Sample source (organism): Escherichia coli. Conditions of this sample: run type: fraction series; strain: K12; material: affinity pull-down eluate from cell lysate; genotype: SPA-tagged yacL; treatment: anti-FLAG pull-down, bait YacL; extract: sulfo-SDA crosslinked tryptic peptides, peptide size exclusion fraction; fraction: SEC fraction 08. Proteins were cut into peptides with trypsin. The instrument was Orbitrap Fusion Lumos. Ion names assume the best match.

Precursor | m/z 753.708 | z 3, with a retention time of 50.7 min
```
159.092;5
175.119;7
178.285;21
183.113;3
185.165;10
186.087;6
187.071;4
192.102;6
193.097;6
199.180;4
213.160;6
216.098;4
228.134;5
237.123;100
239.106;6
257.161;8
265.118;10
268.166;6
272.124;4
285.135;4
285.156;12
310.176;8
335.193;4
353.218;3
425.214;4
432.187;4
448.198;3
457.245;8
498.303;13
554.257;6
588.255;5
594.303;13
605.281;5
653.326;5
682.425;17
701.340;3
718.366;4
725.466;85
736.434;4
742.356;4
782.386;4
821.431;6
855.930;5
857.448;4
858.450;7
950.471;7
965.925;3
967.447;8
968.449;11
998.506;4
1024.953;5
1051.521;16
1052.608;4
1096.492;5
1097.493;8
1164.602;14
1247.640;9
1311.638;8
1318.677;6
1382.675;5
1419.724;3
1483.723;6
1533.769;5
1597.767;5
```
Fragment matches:
310.176,y2 +YK
457.245,y3 +F
594.303,y4 +H
821.431,y6 +NI
950.471,y7 +E
1051.521,y8 +T
1164.602,y9 +L
1311.638,y10 +M[Oxidation]
1382.675,y11 +A
1483.723,y12 +T
1597.767,y13 +N
855.930,y14^2+ +L
265.118,b2 +TY
1247.640,y10-CH4SO
1318.677,y11-CH4SO
1419.724,y12-CH4SO
1533.769,y13-CH4SO
432.187,b5-H2O
237.123,a2
186.087,internal GGA
228.134,internal GAV
285.156,internal GGAV
448.198,internal HFY
Top candidate: TYGGAVLNTAM[Oxidation]LTENIHFYK [secure, 99%]
Modifications: oxidation on M11 | Elemental formula: C102H155N25O31S | Calculated mass: 2258.1042 Da | Matched intensity: 44% | Bonds covered: 13 of 19 | From protein: Uncharacterized HTH-type transcriptional regulator YdjF (ydjF, P77721) | Protein positions: 52-71 | Species: Escherichia coli | Neutral mass: 2258.102 Da | Order not shown by the fragments: T1-Y2, G3-V6, N15-I16, Y19-K20